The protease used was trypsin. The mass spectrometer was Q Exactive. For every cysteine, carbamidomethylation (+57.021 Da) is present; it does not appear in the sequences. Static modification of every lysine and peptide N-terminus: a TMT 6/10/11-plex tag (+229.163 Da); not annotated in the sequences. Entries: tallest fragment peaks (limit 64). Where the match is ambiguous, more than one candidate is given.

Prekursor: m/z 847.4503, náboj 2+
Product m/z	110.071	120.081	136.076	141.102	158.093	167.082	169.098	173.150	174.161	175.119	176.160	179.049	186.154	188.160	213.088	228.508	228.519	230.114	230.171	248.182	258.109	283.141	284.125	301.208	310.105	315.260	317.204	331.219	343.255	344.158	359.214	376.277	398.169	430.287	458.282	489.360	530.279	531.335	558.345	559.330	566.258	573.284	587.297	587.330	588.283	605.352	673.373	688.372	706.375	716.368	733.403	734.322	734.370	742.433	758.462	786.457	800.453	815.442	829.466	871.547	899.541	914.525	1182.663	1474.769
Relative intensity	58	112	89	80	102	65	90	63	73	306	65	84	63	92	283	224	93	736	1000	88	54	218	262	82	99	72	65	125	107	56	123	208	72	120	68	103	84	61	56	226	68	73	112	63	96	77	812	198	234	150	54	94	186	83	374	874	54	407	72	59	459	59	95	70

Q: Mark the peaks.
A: 213.088 is y2-NH3; 230.114 is y2; 230.171 is intact tag; 283.141 is internal PAN; 284.125 is internal PAD; 331.219 is b1; 344.158 is y3; 398.169 is y4-NH3; 430.287 is b2; 531.335 is a3; 559.330 is b3; 566.258 is internal PADPAN; 673.373 is b4; 758.462 is a5; 786.457 is b5; 871.547 is a6; 899.541 is b6; 1182.663 is b9

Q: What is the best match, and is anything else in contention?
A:
* TVENLIPADPANPN 0.99

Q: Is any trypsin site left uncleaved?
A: Zero.

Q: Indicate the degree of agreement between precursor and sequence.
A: The calculated m/z equals 847.4516; accordingly, the error equals -1.5 ppm.